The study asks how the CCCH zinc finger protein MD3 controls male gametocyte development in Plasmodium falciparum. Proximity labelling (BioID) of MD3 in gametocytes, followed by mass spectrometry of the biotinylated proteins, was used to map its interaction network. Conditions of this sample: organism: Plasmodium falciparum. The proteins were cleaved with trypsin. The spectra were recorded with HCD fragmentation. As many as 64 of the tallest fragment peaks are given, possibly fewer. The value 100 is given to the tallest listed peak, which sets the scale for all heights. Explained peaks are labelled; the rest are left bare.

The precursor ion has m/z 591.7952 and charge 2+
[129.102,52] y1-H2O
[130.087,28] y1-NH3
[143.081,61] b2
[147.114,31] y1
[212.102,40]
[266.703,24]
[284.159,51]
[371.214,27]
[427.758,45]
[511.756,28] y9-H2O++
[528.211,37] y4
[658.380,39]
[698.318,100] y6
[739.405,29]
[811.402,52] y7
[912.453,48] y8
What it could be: {"AAQTIGICYDK": "99%"}
Formula: C51H83N13O17S | Share of listed intensity explained: 63% | Observed mass: 1181.576 Da | Stretches of unproven order: G6-I7, C8-D10